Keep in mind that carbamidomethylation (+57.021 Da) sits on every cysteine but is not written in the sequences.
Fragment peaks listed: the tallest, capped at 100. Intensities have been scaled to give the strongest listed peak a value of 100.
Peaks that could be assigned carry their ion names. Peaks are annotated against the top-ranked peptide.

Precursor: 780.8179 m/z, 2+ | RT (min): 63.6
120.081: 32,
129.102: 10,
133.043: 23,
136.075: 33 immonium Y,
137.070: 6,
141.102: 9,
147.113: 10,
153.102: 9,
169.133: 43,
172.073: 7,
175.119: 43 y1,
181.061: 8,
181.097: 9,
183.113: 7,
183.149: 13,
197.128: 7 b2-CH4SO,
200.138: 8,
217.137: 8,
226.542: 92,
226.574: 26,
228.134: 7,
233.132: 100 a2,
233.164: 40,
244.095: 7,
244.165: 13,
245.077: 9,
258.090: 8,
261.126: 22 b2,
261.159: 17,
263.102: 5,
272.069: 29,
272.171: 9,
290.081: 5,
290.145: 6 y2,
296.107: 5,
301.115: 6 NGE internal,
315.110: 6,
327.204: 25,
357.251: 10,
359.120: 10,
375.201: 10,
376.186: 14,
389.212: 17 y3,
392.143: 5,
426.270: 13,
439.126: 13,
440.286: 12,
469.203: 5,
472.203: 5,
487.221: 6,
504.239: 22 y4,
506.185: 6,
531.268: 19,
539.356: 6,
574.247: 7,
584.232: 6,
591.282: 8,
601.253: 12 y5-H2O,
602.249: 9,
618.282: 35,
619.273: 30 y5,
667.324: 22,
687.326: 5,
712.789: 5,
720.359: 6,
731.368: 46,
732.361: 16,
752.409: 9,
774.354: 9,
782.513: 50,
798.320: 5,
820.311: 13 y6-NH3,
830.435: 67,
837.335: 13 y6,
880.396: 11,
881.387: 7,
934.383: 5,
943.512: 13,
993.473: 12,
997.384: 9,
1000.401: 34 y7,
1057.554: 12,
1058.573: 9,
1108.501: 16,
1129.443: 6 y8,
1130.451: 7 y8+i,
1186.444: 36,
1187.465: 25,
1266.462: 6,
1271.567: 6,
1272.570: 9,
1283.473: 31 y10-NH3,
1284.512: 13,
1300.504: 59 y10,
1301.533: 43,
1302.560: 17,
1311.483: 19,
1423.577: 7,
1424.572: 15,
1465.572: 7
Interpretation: M[Oxidation]INGEYW[Dioxidation]DDVDR
ID confidence: 0.90
Formula: C65H93N17O26S
Precursor mass error: +0.9 ppm
Backbone bonds with an ion: 9 of 11
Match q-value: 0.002
Taxon: Fervidobacterium pennivorans
Neutral mass: 1559.621 Da
Stretches of unproven order: M1-I2, N3-G4

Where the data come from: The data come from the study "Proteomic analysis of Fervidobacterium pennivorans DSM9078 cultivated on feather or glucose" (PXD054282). Derived from Fervidobacterium pennivorans DSM 9078. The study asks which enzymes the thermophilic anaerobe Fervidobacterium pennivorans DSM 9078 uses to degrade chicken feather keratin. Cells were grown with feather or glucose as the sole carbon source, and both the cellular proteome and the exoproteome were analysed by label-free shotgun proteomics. Experimental condition: strain: DSM 9078; genome: CP003260. The protein sample was treated with trypsin for digestion. Note that the instrument was Orbitrap Exploris 480.